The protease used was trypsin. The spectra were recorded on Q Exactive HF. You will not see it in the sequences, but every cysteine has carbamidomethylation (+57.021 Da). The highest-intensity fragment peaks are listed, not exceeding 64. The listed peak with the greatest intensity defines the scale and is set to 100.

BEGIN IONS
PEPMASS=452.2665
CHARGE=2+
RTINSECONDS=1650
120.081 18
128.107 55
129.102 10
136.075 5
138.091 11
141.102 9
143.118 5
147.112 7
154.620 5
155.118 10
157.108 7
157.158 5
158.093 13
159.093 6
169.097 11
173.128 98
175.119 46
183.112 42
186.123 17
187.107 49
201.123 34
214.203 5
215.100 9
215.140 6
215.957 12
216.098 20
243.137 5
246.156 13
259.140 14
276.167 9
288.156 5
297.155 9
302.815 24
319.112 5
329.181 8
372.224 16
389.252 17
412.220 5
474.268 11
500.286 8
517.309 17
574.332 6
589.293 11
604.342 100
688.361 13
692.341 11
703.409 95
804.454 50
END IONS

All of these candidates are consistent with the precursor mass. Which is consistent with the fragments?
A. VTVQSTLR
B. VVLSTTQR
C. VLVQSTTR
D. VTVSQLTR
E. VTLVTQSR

D, peptide VTVSQLTR.

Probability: 99%
Assignments: y1-H2O at 157.108; y1-NH3 at 158.093; int(VS-H2O) at 169.097; a2 at 173.128; y1 at 175.119; b2-H2O at 183.112; int(VS) at 187.107; b2 at 201.123; int(LT) at 215.140; int(SQ) at 216.098; y2-NH3 at 259.140; y2 at 276.167; int(TVS) at 288.156; int(SQL) at 329.181; y3-NH3 at 372.224; y3 at 389.252; y4-NH3 at 500.286; y4 at 517.309; y5 at 604.342; y6 at 703.409; y7 at 804.454